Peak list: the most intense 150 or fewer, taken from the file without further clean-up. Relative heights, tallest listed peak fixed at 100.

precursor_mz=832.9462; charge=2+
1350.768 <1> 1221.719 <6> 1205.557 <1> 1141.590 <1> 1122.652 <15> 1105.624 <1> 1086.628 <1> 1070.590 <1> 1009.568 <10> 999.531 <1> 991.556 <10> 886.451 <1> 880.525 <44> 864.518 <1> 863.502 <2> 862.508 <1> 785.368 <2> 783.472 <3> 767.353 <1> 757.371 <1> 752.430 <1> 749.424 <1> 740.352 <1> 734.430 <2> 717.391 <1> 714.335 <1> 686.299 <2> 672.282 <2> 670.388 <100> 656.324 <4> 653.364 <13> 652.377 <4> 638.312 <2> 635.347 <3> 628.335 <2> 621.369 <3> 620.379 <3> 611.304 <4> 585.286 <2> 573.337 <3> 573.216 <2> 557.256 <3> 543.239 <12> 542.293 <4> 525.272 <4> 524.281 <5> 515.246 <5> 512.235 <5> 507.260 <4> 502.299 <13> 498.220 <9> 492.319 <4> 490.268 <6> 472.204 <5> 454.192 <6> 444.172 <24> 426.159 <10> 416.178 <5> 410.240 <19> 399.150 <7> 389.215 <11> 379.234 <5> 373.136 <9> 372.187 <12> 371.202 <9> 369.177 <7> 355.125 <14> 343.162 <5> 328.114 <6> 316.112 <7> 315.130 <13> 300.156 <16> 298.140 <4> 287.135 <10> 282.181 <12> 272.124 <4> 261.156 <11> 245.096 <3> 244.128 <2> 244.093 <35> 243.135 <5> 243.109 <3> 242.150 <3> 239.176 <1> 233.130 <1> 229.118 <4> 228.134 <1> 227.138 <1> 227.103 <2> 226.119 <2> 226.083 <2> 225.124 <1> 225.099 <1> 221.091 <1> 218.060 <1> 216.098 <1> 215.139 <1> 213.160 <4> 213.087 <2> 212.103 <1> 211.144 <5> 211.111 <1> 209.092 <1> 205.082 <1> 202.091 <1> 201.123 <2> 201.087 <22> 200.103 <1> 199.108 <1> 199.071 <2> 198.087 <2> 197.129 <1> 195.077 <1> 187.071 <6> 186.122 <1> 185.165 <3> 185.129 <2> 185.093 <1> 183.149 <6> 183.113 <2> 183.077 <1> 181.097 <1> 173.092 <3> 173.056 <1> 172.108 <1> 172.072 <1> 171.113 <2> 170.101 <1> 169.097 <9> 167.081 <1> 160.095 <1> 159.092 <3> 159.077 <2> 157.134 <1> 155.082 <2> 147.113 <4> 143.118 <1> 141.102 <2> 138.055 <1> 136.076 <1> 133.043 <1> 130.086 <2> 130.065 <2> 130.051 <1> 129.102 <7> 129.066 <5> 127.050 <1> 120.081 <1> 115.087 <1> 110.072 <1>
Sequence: AGDAEVLEPIPALQNK
Match probability: 0.99
Runners-up: -
Molecular formula: C73H121N19O25
Monoisotopic mass: 1663.8781 Da
Precursor error: -0.2 ppm
Bond coverage: 14 of 15
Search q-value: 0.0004
Residues whose order the peaks leave open: A1-G2
Fragment ions: 670.388 -> y6 | 880.525 -> y8 | 244.093 -> b3 | 444.172 -> b5 | 201.087 -> internal-AE | 410.240 -> internal-PALQ | 300.156 -> internal-AEV | 1122.652 -> y10 | 502.299 -> y4 | 653.364 -> y6-17 | 315.130 -> b4 | 543.239 -> b6 | 372.187 -> y3-17 | 282.181 -> internal-IPA | 389.215 -> y3 | 261.156 -> y2 | 991.556 -> y9-18 | 426.159 -> b5-18 | 1009.568 -> y9 | 287.135 -> a4 | 373.136 -> internal-GDAE | 169.097 -> internal-PA | 371.202 -> y3-18 | 316.112 -> internal-DAE | 129.102 -> y1-18 | 183.149 -> internal-PI-28 | 187.071 -> internal-DA | 1221.719 -> y11 | 211.144 -> internal-PI | 416.178 -> a5 | 515.246 -> a6 | 129.066 -> b2 | 379.234 -> internal-PIPA | 243.135 -> internal-LE | 524.281 -> internal-PALQN | 229.118 -> internal-EV | 213.160 -> internal-VL | 656.324 -> b7 | 492.319 -> internal-PIPAL | 147.113 -> y1 | 242.150 -> internal-LQ | 185.165 -> internal-VL-28 | 573.337 -> y5 | 783.472 -> y7 | 620.379 -> internal-PIPALQ | 245.096 -> b3 isotope | 243.109 -> internal-QN | 173.092 -> internal-AE-28 | 159.077 -> internal-DA-28 | 227.103 -> internal-EP | 863.502 -> y8-17 | 226.083 -> b3-18 | 201.123 -> internal-EV-28 | 185.129 -> internal-AL | 244.128 -> y2-17 | 130.086 -> y1-17 | 141.102 -> internal-PA-28 | 638.312 -> b7-18 | 785.368 -> b8 | 202.091 -> internal-AE isotope | 216.098 -> a3 | 173.056 -> internal-GD | 1350.768 -> y12 | 183.077 -> internal-AE-18 | 215.139 -> internal-LE-28 | 209.092 -> internal-EP-18 | 157.134 -> internal-AL-28 | 199.108 -> internal-EP-28 | 767.353 -> b8-18 | 1105.624 -> y10-17 | 225.124 -> internal-LE-18 | 170.101 -> internal-PA isotope | 757.371 -> a8

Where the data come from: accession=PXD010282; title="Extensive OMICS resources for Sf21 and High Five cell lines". Species in the dataset: Spodoptera frugiperda and Trichoplusia ni. The sample: strain: Sf21; material: cells; extract: tryptic peptides, high pH reversed-phase prefractionated; method: MaxQuant Andromeda peak list, HCD FTMS. Proteins were proteolysed with trypsin. Fragments with a clear isotope pattern were recalculated as singly charged ions.